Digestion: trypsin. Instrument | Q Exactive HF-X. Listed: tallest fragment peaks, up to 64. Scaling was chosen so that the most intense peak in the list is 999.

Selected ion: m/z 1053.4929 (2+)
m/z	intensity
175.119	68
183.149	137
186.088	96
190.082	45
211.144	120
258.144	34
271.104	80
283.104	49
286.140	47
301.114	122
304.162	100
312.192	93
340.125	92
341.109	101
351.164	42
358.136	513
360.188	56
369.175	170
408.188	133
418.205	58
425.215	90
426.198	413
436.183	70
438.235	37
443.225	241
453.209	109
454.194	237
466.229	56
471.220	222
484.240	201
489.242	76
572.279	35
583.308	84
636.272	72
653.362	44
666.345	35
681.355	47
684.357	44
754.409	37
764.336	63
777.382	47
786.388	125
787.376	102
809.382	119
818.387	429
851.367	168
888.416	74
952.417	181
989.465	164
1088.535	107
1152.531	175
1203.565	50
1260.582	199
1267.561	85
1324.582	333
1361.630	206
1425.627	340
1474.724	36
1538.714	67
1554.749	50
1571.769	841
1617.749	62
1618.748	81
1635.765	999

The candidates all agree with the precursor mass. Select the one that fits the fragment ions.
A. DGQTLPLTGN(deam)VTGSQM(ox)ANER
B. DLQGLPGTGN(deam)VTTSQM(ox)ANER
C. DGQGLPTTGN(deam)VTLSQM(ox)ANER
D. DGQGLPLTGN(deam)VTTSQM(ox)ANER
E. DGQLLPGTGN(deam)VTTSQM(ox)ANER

D fits best.

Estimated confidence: confident, 99%
Peak identities: y15 at 1635.765, y15-CH4SO at 1571.769, b4 at 358.136, y15++ at 818.387, y13 at 1425.627, y12 at 1324.582, a5 at 443.225, b5-NH3 at 454.194, b5 at 471.220, y13-CH4SO at 1361.630, internal PLTGN(deam) at 484.240, y12-CH4SO at 1260.582, y8 at 952.417, y10 at 1152.531, y7 at 851.367, y9-CH4SO at 989.465, internal LP-CO at 183.149, y15-CH4SO++ at 786.388, b3 at 301.114, internal LP at 211.144, y15-H2O++ at 809.382, b5-H2O at 453.209, y10-CH4SO at 1088.535, b4-NH3 at 341.109, y2 at 304.162, internal GQ at 186.088, internal PLT at 312.192, b4-H2O at 340.125, y11 at 1267.561, internal PLTGN(deam)V at 583.308, y15-NH3 at 1618.748, y4 at 489.242, y8-CH4SO at 888.416, y5 at 636.272, y1 at 175.119, y14 at 1538.714, y6 at 764.336, b16 at 1617.749, y3 at 418.205, y11-CH4SO at 1203.565, b3-H2O at 283.104, b7 at 681.355, a7 at 653.362, y5-CH4SO at 572.279